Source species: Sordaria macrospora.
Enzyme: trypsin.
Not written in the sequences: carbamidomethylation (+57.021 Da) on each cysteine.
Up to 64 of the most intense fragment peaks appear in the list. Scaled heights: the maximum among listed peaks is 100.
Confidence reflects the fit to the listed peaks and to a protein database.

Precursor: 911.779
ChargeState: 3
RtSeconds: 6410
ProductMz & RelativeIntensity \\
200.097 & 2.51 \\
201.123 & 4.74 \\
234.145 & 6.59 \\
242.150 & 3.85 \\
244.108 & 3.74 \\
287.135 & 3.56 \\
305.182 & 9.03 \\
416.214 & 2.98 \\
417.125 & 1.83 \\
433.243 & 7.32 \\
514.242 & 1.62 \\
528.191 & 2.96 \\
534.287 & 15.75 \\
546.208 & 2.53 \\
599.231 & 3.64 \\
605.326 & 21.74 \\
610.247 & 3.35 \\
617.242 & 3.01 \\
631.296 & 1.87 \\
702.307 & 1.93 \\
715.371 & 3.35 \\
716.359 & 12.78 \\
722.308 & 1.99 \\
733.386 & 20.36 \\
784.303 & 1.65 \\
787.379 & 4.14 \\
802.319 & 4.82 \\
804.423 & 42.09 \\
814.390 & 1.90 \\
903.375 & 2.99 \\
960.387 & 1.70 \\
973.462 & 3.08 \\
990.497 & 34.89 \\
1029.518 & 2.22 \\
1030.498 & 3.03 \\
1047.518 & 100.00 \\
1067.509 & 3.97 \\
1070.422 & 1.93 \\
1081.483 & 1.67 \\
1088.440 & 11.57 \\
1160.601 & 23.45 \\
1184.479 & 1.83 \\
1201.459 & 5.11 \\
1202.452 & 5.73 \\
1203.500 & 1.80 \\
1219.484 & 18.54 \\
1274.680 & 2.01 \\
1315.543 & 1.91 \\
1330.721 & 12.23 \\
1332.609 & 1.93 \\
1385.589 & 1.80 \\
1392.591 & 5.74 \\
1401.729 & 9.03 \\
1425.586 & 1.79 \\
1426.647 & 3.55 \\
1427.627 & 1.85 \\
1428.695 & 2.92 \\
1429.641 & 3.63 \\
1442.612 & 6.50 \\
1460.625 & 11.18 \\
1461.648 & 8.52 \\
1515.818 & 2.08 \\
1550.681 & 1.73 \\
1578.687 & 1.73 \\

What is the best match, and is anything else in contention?
SIDDDAGQTGQMLAGLLGWAQATQASK [very strong, 99%]

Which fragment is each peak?
234.145 y2
305.182 y3
433.243 y4
534.287 y5
605.326 y6
733.386 y7
804.423 y8
990.497 y9
1047.518 y10
1160.601 y11
1330.721 y13
1401.729 y14
201.123 b2
546.208 b5
617.242 b6
802.319 b8
903.375 b9
960.387 b10
1088.440 b11
1219.484 b12
1460.625 b15
416.214 y4-NH3
715.371 y7-H2O
716.359 y7-NH3
787.379 y8-NH3
973.462 y9-NH3
1029.518 y10-H2O
1030.498 y10-NH3
528.191 b5-H2O
599.231 b6-H2O
784.303 b8-H2O
1070.422 b11-H2O
1201.459 b12-H2O
1202.452 b12-NH3
1315.543 b13-NH3
1385.589 b14-H2O
1442.612 b15-H2O
242.150 int. LAG
244.108 int. GW
287.135 int. GQT
417.125 int. DDDA

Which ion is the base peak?
That's y10 at m/z 1047.518, in other words the last 10 residues (GWAQATQASK), charge 1+.

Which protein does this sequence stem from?
Probable electron transfer flavoprotein subunit beta (SMACR_04787, A0A8S9A5B2), residues 191 to 217.

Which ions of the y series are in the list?
y2, y3, y4, y5, y6, y7, y8, y9, y10, y11, y13 and y14.